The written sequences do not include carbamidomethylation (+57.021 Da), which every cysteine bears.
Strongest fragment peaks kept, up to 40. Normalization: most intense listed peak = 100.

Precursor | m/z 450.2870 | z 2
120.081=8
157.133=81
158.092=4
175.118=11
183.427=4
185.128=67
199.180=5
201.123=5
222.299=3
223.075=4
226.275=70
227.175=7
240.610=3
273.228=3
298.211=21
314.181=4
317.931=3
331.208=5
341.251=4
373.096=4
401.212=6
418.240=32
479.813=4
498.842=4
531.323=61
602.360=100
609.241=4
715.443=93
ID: ALLALSGVR - 99%
PTMs: none
Formula: C40H74N12O11
Precursor mass error: -0.6 ppm
Matched intensity: 81%
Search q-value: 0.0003
Organism: Chlamydomonas reinhardtii
Precursor neutral mass: 898.559 Da
Order not fixed by the main ion series: A1-L2, G7-V8
What each peak is: 157.133 -> a2; 158.092 -> y1-NH3; 175.118 -> y1; 185.128 -> b2; 199.180 -> internal LL-CO; 201.123 -> internal LS; 227.175 -> internal LL; 298.211 -> b3; 314.181 -> y3-NH3; 331.208 -> y3; 401.212 -> y4-NH3; 418.240 -> y4; 531.323 -> y5; 602.360 -> y6; 715.443 -> y7

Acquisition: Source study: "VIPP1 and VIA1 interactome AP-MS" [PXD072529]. The study covers Synechocystis sp. PCC 6803 and Chlamydomonas reinhardtii. Sample details: extract: co-immunoprecipitation eluate, in-gel trypsin digest. The peptides result from digestion with trypsin. Precursors were fragmented using HCD.